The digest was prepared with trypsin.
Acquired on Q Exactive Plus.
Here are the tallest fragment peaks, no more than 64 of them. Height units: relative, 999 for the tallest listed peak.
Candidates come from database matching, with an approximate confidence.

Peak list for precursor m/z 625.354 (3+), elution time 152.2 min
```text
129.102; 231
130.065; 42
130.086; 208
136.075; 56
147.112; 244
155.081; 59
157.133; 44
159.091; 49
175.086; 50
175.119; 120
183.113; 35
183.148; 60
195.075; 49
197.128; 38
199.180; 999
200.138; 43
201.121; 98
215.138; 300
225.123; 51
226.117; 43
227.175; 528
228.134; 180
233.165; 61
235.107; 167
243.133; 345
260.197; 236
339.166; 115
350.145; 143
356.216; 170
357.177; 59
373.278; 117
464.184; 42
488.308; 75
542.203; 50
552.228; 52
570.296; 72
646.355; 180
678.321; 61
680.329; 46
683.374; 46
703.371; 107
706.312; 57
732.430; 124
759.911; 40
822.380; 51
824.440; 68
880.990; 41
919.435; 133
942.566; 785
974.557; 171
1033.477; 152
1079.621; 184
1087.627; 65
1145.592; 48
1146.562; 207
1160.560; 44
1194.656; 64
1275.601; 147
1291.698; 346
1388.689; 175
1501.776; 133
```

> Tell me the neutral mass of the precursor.
The value is 1873.040 Da, the product of (m/z − 1.00728) and 3.

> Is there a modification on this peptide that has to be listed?
No modification to report.

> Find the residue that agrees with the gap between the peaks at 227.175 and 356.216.
Here the gap is 129.041, a match for glutamate (E) with its residue mass of 129.043.

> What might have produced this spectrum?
{"ILEINPDHPIMIDLLK": "secure, 99%"}

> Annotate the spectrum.
129.102 → y1-H2O
130.086 → y1-NH3
147.112 → y1
199.180 → a2
200.138 → IN-CO internal
215.138 → LE-CO internal
225.123 → LE-H2O internal
227.175 → b2
228.134 → IN internal
243.133 → LE internal
260.197 → y2
339.166 → EIN-H2O internal
350.145 → PDH internal
356.216 → b3
357.177 → EIN internal
373.278 → y3
464.184 → NPDH internal
488.308 → y4
570.296 → PIMID internal
646.355 → y11++
683.374 → PIMIDL internal
703.371 → y12++
732.430 → y6
759.911 → y13++
824.440 → y14++
880.990 → y15++
942.566 → y8
1079.621 → y9
1194.656 → y10
1291.698 → y11
1501.776 → b13

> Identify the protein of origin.
Endoplasmin, putative (PBANKA_1437300, A0A509B0M9), residues 696 to 711.

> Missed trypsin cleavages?
Count: 0.

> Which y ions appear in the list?
y1, y2, y3, y4, y6, y8, y9, y10, y11, y12, y13, y14 and y15.